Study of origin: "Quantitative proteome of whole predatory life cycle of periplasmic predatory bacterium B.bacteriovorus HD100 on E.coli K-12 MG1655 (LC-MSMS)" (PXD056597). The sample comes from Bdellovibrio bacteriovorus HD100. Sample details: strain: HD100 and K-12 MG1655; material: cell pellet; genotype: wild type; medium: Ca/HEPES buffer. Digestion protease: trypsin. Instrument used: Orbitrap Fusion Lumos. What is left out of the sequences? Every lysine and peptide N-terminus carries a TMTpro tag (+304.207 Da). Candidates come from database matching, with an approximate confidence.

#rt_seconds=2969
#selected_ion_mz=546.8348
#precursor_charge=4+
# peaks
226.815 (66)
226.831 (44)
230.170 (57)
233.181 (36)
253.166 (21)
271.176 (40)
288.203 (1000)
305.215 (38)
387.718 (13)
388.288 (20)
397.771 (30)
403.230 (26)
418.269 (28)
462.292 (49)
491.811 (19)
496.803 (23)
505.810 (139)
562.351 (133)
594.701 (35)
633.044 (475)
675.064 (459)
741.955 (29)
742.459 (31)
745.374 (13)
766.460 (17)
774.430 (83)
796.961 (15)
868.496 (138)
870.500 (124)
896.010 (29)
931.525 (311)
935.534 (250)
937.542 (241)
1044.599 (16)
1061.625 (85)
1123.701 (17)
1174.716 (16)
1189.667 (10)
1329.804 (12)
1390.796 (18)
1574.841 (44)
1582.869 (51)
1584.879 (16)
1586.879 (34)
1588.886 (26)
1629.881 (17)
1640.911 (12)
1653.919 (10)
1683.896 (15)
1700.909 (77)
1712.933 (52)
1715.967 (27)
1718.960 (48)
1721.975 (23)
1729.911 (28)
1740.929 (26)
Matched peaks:
- y2, 288.20
- y3, 403.23
- y4^2+, 418.27
- y6, 1061.63
- y7, 1174.72
- y9, 1390.80
- b2^2+, 397.77
- b3^2+, 462.29
- b4^2+, 505.81
- b5, 1123.70
- b5^2+, 562.35
- b8^3+, 594.70
- b9^3+, 633.04
- y2-NH3, 271.18
- y6-NH3, 1044.60
- b4-H2O^2+, 496.80
- PEKD internal, 774.43
- intact tag, 305.22
Interpretation: GKESLPEKDLR
Match confidence: near certain, 99%
Alternative assignments: none in contention
Mods: only the fixed ones | Formula: C78[13C]21H169N19[15N]6O28 | Calculated mass: 2183.3096 Da | Intensity explained: 48% | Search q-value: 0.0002 | Protein match: DNA gyrase subunit B (gyrB, Q6MRR8) | Taxon: Bdellovibrio bacteriovorus | Observed mass: 2183.310 Da | Order not shown by the fragments: G1-K2, P6-E7, L10-R11